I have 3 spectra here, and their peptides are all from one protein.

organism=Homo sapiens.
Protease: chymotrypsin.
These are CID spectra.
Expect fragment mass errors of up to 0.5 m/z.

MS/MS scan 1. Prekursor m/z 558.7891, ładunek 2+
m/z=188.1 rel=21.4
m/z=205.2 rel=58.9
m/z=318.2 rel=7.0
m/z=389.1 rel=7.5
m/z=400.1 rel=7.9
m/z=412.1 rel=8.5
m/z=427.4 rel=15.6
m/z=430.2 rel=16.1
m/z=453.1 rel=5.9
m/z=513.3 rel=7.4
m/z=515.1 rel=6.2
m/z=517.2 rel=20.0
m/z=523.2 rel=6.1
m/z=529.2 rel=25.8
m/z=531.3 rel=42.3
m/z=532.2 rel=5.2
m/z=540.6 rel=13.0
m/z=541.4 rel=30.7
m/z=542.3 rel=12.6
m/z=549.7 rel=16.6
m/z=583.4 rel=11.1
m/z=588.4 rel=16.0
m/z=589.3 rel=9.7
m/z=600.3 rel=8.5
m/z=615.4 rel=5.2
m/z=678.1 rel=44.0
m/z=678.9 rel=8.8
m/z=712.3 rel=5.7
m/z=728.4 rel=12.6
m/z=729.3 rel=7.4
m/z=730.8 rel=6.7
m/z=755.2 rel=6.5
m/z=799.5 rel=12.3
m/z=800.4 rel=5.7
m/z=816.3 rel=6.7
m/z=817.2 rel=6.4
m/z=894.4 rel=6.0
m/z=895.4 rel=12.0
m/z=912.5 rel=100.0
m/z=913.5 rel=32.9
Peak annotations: y1 +W = 205.2 | y2 +L = 318.2 | y3 +A = 389.1 | y4 +Q = 517.2 | y5 +A = 588.4 | b4 = 400.1 | b5 +E = 529.2 | b6 +A = 600.3 | b7 +Q = 728.4 | b8 +A = 799.5 | b9 +L = 912.5 | y1-NH3 = 188.1 | b6-NH3 = 583.4 | b9-H2O = 894.4 | b9-NH3 = 895.4 | precursor-H2O++ = 549.7 | b7 isotope = 729.3 | b8 isotope = 800.4 | b9 isotope = 913.5
Putative IDs: {"TANLEAQALW": "99%"}

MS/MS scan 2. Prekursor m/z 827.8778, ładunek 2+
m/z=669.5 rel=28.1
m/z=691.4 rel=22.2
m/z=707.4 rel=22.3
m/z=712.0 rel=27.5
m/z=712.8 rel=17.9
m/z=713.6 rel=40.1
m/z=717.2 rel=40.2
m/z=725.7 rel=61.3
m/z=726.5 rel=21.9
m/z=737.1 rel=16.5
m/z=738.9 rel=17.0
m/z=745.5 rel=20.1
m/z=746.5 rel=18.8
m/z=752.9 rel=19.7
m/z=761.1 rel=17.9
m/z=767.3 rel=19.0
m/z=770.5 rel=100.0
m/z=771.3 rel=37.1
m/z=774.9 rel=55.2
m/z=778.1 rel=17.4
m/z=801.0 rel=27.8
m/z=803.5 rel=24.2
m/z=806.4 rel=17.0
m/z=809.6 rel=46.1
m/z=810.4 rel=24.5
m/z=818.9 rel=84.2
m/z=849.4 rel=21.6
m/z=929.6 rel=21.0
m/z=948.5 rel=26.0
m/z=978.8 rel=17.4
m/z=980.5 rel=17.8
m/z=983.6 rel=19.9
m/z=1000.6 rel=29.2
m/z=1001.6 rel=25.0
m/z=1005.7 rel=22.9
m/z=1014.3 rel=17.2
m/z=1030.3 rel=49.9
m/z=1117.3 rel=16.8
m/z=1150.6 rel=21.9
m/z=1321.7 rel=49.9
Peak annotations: y5 = 707.4 | y6 +V = 806.4 | y9 +WGT = 1150.6 | b5 = 691.4 | b7 +GT = 849.4 | b8 +V = 948.5 | b11++ +C(+57.02)DN = 669.5 | precursor-H2O++ = 818.9
Putative IDs: {"YRGQWGTVC(+57.02)DNLW": "99%"}

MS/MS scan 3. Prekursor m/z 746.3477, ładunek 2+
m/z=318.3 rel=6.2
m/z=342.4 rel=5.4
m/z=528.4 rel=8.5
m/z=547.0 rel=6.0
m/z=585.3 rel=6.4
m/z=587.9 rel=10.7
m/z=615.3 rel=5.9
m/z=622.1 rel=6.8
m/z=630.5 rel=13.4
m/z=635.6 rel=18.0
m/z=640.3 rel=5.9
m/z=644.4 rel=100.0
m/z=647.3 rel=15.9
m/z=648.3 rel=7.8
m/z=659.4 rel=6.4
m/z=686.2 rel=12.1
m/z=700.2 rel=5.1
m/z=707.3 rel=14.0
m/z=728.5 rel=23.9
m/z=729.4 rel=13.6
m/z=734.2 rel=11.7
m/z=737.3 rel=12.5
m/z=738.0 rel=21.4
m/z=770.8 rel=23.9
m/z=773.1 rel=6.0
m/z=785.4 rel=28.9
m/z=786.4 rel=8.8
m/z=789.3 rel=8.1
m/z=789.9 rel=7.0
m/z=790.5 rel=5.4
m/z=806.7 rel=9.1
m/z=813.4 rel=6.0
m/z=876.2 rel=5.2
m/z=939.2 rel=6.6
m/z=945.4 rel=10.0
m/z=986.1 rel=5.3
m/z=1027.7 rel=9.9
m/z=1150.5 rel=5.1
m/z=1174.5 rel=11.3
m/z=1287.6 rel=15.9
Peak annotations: y2 +LW = 318.3 | y5 +C(+57.02)DN = 707.3 | y9 = 1150.5 | b3 +RGQ = 342.4 | b4 +W = 528.4 | b5 +G = 585.3 | b6 +T = 686.2 | b7 +V = 785.4 | b8 +C(+57.02) = 945.4 | b10 +DN = 1174.5 | b10++ = 587.9 | b11 +L = 1287.6 | b11++ = 644.4 | y6-NH3 = 789.3 | precursor-H2O++ = 737.3 | b7 isotope = 786.4
Putative IDs: {"RGQWGTVC(+57.02)DNLW": "99%"}

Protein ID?
Galectin-3-binding protein (LGALS3BP, Q08380).

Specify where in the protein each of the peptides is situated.
YRGQWGTVCDNLW (41-53), RGQWGTVCDNLW (42-53), TANLEAQALW (177-186).

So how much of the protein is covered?
A total of 23 of 585 residues (4%).